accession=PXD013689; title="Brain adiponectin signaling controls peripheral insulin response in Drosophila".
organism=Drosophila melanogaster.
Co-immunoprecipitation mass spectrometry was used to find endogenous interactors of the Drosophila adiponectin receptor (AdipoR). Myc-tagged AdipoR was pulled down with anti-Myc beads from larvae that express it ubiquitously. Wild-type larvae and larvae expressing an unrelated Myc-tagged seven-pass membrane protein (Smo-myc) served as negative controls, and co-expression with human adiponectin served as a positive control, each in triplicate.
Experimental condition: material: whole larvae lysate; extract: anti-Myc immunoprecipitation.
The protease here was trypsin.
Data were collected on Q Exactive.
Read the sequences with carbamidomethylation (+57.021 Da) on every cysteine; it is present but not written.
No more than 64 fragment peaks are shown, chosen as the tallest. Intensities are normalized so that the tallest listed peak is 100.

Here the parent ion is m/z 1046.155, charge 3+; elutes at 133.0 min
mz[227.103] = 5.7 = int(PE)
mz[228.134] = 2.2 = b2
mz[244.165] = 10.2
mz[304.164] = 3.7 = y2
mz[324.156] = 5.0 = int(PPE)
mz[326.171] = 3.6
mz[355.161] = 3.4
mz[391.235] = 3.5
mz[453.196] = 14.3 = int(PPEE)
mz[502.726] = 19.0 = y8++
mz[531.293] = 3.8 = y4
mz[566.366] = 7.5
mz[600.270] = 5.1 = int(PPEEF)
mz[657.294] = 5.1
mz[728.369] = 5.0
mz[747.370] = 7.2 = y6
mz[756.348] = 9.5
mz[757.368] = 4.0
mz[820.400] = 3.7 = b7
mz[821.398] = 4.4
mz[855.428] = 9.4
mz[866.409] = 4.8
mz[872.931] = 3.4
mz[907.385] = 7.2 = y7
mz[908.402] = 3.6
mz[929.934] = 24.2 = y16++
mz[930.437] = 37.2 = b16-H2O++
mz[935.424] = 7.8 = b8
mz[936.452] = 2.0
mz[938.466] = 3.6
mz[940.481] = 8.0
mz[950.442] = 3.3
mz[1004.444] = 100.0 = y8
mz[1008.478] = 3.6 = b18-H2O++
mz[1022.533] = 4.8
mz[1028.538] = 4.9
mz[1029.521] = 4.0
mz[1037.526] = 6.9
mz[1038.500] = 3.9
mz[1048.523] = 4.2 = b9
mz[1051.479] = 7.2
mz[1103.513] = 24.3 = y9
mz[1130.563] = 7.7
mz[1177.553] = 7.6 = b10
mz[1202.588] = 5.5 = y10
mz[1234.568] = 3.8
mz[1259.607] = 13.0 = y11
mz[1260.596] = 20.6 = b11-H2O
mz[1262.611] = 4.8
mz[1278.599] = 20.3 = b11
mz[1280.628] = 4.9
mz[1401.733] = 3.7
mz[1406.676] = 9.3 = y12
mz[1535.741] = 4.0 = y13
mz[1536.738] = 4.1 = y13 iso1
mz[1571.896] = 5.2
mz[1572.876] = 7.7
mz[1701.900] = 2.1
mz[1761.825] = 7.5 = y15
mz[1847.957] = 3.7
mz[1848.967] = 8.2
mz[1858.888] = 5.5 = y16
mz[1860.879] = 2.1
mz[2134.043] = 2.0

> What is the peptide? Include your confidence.
NIKFDAMDLETPPEEFGVVPCSEQVER
Est. probability: 0.99

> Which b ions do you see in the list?
b2, b7, b8, b9, b10 and b11.

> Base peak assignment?
m/z 1004.444 represents y8, namely the last 8 residues (PCSEQVER), charge 1+.

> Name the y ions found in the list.
y2, y4, y6, y7, y8, y9, y10, y11, y12, y13, y15 and y16.

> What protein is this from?
Laminin subunit alpha (LanA, Q00174), residues 3508 to 3534; the same sequence is also encoded elsewhere (other genes: 1).